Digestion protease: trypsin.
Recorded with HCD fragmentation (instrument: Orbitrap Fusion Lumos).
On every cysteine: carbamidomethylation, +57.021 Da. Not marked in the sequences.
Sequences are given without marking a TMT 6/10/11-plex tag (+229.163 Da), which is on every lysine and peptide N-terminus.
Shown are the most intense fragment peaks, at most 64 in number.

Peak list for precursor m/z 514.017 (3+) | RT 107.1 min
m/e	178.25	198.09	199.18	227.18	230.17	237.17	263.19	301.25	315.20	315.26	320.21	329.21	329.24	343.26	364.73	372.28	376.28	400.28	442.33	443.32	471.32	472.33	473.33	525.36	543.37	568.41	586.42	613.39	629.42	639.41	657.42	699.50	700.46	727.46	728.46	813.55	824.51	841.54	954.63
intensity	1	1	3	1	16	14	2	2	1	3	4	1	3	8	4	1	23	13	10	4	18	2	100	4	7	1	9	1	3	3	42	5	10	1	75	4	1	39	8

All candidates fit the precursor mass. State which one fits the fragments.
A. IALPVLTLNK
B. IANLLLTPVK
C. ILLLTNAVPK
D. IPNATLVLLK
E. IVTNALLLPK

IVTNALLLPK, labeled E.

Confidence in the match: confident
Identified fragments: {"int. LL-CO": 199.18, "int. LL": 227.18, "tag ion": 230.17, "y2++": 237.17, "a1": 315.26, "b1": 343.26, "y1": 376.28, "b2": 442.33, "y2": 473.33, "b3-H2O": 525.36, "b3": 543.37, "y3-H2O": 568.41, "y3": 586.42, "a4": 629.42, "b4-H2O": 639.41, "b4": 657.42, "y4": 699.50, "a5": 700.46, "b5": 728.46, "a6": 813.55, "b6-NH3": 824.51, "b6": 841.54, "b7": 954.63}